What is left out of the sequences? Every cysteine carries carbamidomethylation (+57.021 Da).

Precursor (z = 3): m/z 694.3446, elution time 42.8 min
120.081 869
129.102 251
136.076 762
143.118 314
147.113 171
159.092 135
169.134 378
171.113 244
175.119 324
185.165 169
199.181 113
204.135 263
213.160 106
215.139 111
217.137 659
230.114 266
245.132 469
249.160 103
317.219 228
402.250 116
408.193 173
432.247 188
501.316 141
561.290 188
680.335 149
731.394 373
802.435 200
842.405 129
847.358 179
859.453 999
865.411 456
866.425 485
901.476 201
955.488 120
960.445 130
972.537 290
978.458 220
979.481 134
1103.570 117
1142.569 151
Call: TQSAFSEGGLMIGAGLEDLGK
Conf.: 99%
Modifications: none
Molecular formula: C89H145N23O32S
Monoisotopic mass: 2080.0147 Da
Precursor mass error: -1.3 ppm
Matched intensity: 60%
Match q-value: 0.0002
Neutral mass: 2080.012 Da
Order not fixed by the main ion series: T1-Q2, S3-L10, G15-L16
Annotated peaks:
| m/z | ion |
|---|---|
| 120.081 | imm F |
| 129.102 | y(1)-H2O |
| 143.118 | int(GL-CO) |
| 147.113 | y(1) |
| 171.113 | int(GL) |
| 204.135 | y(2) |
| 217.137 | int(LM-CO) |
| 230.114 | b(2) |
| 245.132 | int(LM) |
| 317.219 | y(3) |
| 432.247 | y(4) |
| 561.290 | y(5) |
| 731.394 | y(7) |
| 802.435 | y(8) |
| 847.358 | b(9)-H2O |
| 859.453 | y(9) |
| 960.445 | b(10)-H2O |
| 972.537 | y(10) |
| 978.458 | b(10) |
| 1103.570 | y(11) |

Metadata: Digestion of the proteins employed trypsin. Peptides were fragmented with HCD and the spectra were recorded on Q Exactive HF.